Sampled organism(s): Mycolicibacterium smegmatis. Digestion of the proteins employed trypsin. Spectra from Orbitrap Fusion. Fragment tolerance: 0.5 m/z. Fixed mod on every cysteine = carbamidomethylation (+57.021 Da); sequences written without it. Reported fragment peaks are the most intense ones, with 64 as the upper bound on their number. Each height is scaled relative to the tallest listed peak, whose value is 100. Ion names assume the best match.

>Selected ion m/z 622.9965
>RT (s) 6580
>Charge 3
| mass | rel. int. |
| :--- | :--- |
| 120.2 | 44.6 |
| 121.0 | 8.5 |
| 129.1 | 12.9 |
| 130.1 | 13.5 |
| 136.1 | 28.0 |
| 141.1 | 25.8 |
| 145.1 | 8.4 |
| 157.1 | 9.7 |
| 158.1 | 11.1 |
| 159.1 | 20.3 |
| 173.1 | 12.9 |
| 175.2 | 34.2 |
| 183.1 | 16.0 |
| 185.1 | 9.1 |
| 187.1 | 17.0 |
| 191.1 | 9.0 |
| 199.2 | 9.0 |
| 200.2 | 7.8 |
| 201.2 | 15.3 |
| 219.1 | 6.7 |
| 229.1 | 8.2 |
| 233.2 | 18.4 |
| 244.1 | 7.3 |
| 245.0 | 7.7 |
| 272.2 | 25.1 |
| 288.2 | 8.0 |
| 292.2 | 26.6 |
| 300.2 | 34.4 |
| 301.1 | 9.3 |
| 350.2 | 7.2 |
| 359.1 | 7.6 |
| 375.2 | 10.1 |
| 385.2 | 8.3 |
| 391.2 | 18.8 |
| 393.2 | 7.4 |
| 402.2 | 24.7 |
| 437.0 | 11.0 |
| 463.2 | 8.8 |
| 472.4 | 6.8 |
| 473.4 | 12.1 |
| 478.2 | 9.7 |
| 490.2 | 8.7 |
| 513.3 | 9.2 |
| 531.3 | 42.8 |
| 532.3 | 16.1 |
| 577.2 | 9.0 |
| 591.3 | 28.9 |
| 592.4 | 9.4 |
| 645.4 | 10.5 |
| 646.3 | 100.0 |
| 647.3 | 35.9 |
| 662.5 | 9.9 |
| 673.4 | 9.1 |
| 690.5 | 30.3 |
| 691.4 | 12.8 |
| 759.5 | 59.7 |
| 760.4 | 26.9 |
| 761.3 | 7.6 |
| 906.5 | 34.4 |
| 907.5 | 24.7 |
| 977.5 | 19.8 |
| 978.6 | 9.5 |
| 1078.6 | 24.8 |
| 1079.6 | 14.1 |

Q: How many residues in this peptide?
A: The peptide is 15 residues long.

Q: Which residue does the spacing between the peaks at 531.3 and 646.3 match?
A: The observed gap, 115.0, agrees with the residue mass of aspartate (D), 115.0.

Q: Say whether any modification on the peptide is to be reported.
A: No, none.

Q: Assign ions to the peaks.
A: 646.3 y5 | 759.5 y6 | 120.2 immonium F | 531.3 y4 | 647.3 y5 isotope | 300.2 b2 | 906.5 y7 | 175.2 y1 | 690.5 b5 | 591.3 b4 | 136.1 immonium Y | 760.4 y6 isotope | 272.2 a2 | 1078.6 y9 | 907.5 y7 isotope | 402.2 y3 | 159.1 immonium W | 977.5 y8 | 532.3 y4 isotope | 1079.6 y9 isotope | 691.4 b5 isotope | 158.1 y1-NH3 | 437.0 b7-H2O++ | 157.1 y1-H2O | 978.6 y8 isotope | 592.4 b4 isotope | 513.3 y4-H2O | 673.4 b5-NH3 | 463.2 b3 | 385.2 y3-NH3 | 288.2 y2 | 472.4 b8-H2O++

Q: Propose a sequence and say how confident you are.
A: LWYQVVTAFLDENLR
Certainty: 99%

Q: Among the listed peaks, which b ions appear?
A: b2, b3, b4 and b5.

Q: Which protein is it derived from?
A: Peptidase S9, prolyl oligopeptidase (MSMEG_4633, A0R158), residues 638 to 652.